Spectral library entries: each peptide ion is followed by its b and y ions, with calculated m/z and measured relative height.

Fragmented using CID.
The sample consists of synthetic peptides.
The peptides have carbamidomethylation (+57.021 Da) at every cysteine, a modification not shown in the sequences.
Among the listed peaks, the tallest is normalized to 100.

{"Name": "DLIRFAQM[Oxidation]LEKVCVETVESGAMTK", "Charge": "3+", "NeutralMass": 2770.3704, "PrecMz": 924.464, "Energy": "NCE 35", "mz_array": [379.201,422.737,496.255,498.303,507.260,526.750,552.797,576.284,594.292,617.318,645.372,656.300,681.366,716.409,723.334,730.900,769.881,810.915,822.403,834.403,844.468,860.450,890.945,964.462,975.495,991.503,1025.029,1052.493,1064.010,1089.550,1104.587,1133.066,1137.544,1151.561,1161.577,1197.096,1215.595,1233.630,1262.616,1272.137,1311.592,1313.140,1361.725,1410.660,1460.793,1538.755], "intensity_array": [13,9,17,17,13,4,9,4,39,17,9,9,9,30,56,48,22,39,35,48,56,48,13,13,17,35,17,91,13,35,43,9,13,65,13,13,13,100,22,9,100,65,17,43,4,9], "annotation": ["y3","b7++","b8++","b4","y5","y10++","b9++","y11++","y6","b10++","b5","y12++","b11++","b6","y7","b12++","y14++","b13++","y8","y15++","b7","b14++","y16++","y17++","b16++","b8","b17++","y10","y19++","b18++","b9","b19++","y20++","y11","b20++","b21++","y21++","b10","b22++","y22++","y12","b23++","b11","y13","b12","y14"]}

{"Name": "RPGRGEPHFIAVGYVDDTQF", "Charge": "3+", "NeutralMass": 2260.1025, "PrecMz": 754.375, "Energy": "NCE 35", "mz_array": [254.161,294.145,327.178,395.193,444.233,510.219,517.768,524.305,574.310,609.828,625.246,653.348,659.362,724.315,769.405,804.888,818.939,876.452,887.378,933.966,944.400,975.971,984.490,1004.482,1043.468,1048.519,1114.505,1227.589,1608.769], "intensity_array": [7,4,12,3,10,3,21,1,34,19,4,9,57,6,34,10,90,67,1,100,15,69,72,31,6,96,10,3,1], "annotation": ["b2","y2","b6++","y3","b8++","y4","b9++","b5","b10++","b11++","y5","b6","b12++","y6","b14++","y14++","b15++","b16++","y7","b17++","y8","y17++","b18++","y18++","y9","b19++","y10","y11","y14"]}

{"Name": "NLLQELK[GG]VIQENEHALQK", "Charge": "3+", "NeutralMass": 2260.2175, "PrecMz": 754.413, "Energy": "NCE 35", "mz_array": [228.134,275.171,341.218,388.255,420.222,459.293,469.277,484.743,526.809,548.773,583.351,596.352,598.320,605.315,647.380,654.849,711.404,725.394,768.923,775.918,832.460,833.444,839.437,896.981,901.973,937.492,953.541,961.010,968.480,994.034,1052.610,1058.063,1074.095,1096.538,1165.694,1209.622,1308.691], "intensity_array": [10,3,31,7,3,10,5,9,2,7,5,16,10,16,7,19,28,10,3,45,45,19,16,48,7,12,38,100,19,10,7,10,7,16,5,9,3], "annotation": ["b2","y2","b3","y3","y7++","y4","b4","y8++","b8++","y9++","b9++","y5","b5","y10++","b10++","y11++","b6","y6","b12++","y12++","y13++","b13++","y7","y14++","b14++","b15++","b7","y15++","y8","b16++","b8","b17++","y17++","y9","b9","y10","y11"]}

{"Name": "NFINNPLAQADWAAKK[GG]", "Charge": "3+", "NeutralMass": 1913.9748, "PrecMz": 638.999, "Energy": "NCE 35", "mz_array": [261.156,262.119,359.206,375.203,389.251,452.238,460.288,489.246,516.267,531.325,551.786,603.289,608.328,656.854,713.875,717.404,770.897,813.425,827.439,827.920,832.431,900.973,903.468,1102.564,1198.585], "intensity_array": [3,10,2,11,3,1,7,1,2,6,2,4,1,9,5,4,32,1,58,100,5,2,2,1,1], "annotation": ["y1","b2","y5++","b3","y2","y7++","y3","b4","y8++","y4","y9++","b5","y10++","y11++","y12++","y5","y13++","b7","y14++","b15++","y6","y15++","y7","y9","b11"]}

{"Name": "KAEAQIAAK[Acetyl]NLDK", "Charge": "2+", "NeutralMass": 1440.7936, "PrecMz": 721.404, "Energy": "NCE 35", "mz_array": [262.140,329.182,356.703,375.224,400.219,477.274,489.267,528.278,534.296,590.838,641.362,648.351,657.357,659.372,712.399,730.409,783.436,801.446,914.531,953.541,1042.589,1067.584,1113.626,1180.668,1242.669,1295.695,1313.706], "intensity_array": [8,9,2,6,10,1,21,9,2,4,41,2,3,28,39,34,20,100,60,26,29,13,36,19,29,32,40], "annotation": ["y2","b3","b7++","y3","b4","b9++","y4","b5","b10++","b11++","b6","b12++","y12++","y5","b7","y6","b8","y7","y8","b9","y9","b10","y10","b11","y11","b12","y12"]}

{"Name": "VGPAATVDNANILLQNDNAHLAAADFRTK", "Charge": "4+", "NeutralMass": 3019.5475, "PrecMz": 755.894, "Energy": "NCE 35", "mz_array": [325.187,396.224,497.272,551.330,557.945,596.340,600.828,633.334,657.849,666.357,671.029,709.043,711.367,715.363,737.394,770.737,772.384,808.431,809.079,836.414,842.102,875.784,879.468,892.956,896.447,899.463,923.142,925.139,949.498,955.493,974.500,992.552,1006.040,1010.490,1063.061,1107.069,1123.574,1213.115,1236.658,1349.742], "intensity_array": [1,8,7,5,8,24,1,16,8,5,5,9,7,14,7,4,49,4,26,95,21,71,5,100,3,36,11,1,63,8,11,4,11,22,3,3,22,3,11,3], "annotation": ["b4","b5","b6","y4","y15+++","b7","y11++","y17+++","y12++","y5","y18+++","y19+++","b8","y13++","y6","y21+++","y14++","y7","y22+++","y15++","y23+++","y24+++","y8","y16++","b10","y25+++","y26+++","b27+++","y17++","y27+++","y28+++","y9","y18++","b11","y19++","b22++","b12","y22++","b13","b14"]}

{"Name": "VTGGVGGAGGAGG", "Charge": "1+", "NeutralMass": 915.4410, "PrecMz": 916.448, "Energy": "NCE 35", "mz_array": [389.178,446.199,503.221,528.278,599.315,602.289,656.336,659.311,713.358,716.332,784.395,817.380,841.416], "intensity_array": [2,6,39,3,19,6,13,11,15,65,100,4,29], "annotation": ["y6","y7","y8","b7","b8","y9","b9","y10","b10","y11","b11","y12","b12"]}

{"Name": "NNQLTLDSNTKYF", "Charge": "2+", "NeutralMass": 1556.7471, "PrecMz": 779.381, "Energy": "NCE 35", "mz_array": [229.093,329.150,357.152,457.245,470.236,558.292,571.283,601.309,615.310,665.338,672.335,684.367,696.841,722.359,759.367,799.394,874.394,886.427,987.478,1000.469,1088.526,1101.517,1201.610,1229.612,1329.668,1392.675], "intensity_array": [3,43,15,15,16,7,12,3,27,11,8,28,100,11,21,13,31,5,12,12,37,29,15,64,7,3], "annotation": ["b2","y2","b3","y3","b4","y4","b5","y10++","b11++","y11++","y5","b6","b12++","y12++","y6","b7","y7","b8","y8","b9","y9","b10","y10","b11","y11","b12"]}

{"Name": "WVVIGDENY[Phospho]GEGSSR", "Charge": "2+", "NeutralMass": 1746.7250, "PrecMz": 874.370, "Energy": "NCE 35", "mz_array": [262.151,286.155,349.183,385.223,406.204,475.174,498.307,535.247,539.695,555.329,592.269,597.209,625.720,670.356,682.262,731.796,781.330,799.398,835.298,913.441,949.341,1078.384,1156.471,1193.411,1213.493,1250.432,1342.535,1363.516,1399.557,1462.585,1486.589,1573.621], "intensity_array": [1,22,2,30,14,2,10,3,2,6,21,4,7,10,36,77,7,14,18,4,16,8,12,23,3,100,9,57,3,16,3,3], "annotation": ["y2","b2","y3","b3","y4","y8++","b4","y5","y9++","b5","y6","y10++","y11++","b6","y12++","y13++","y14++","b7","y7","b8","y8","y9","b9","y10","b10","y11","b11","y12","b12","y13","b13","b14"]}

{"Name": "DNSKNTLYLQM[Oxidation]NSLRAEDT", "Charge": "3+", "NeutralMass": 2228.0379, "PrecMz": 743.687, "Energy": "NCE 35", "mz_array": [235.092,435.172,525.267,589.296,590.767,591.273,647.309,660.295,662.814,704.357,719.835,728.840,763.351,773.379,791.389,819.893,897.944,905.432,933.462,936.442,997.984,1000.491,1049.526,1052.468,1055.497,1177.585], "intensity_array": [4,2,2,2,1,6,4,4,5,21,5,2,4,5,1,8,30,2,29,7,100,3,3,2,23,1], "annotation": ["y2","y4","b9++","b10++","y10++","y5","y11++","b6","b11++","y6","b12++","y12++","b13++","b7","y7","b14++","b15++","y8","b16++","b8","b17++","y17++","b9","y9","b18++","b10"]}

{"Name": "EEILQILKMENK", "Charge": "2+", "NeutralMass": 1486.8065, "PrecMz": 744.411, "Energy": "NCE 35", "mz_array": [259.092,261.156,372.177,390.198,438.255,484.295,485.261,502.284,521.239,549.815,558.826,613.319,614.336,615.368,649.334,671.358,679.889,726.403,762.418,839.487,875.502,967.582,1003.560,1098.623,1116.645,1227.665,1229.729,1341.708,1358.771], "intensity_array": [28,40,51,14,1,16,24,15,79,2,37,60,20,69,82,7,35,100,94,31,96,8,83,25,57,73,12,21,2], "annotation": ["b2","y2","b3","y3","y7++","b8++","b4","y8++","y4","b9++","y9++","b5","b10++","y10++","y5","b11++","y11++","b6","y6","b7","y7","b8","y8","b9","y9","b10","y10","b11","y11"]}

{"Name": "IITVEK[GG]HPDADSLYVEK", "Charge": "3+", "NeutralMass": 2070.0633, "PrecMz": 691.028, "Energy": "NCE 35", "mz_array": [227.175,328.223,538.287,556.334,568.777,574.309,609.828,637.307,651.371,667.341,738.403,758.376,798.472,822.897,848.931,872.431,898.465,922.955,935.531,962.986,979.497,1136.547], "intensity_array": [6,3,2,2,16,2,10,6,2,2,3,15,1,23,1,14,1,100,3,2,9,4], "annotation": ["b2","b3","y4","b5","y10++","b9++","b10++","y11++","y5","b11++","y6","y12++","b6","y13++","b14++","y14++","b15++","y15++","b7","b16++","y16++","y10"]}

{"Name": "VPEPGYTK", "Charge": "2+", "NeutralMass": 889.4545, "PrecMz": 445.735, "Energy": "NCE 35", "mz_array": [197.128,248.160,326.171,347.674,396.200,411.224,423.224,565.298,694.341,744.356,791.393], "intensity_array": [9,1,14,1,100,2,8,14,18,2,14], "annotation": ["b2","y2","b3","y6++","y7++","y3","b4","y5","y6","b7","y7"]}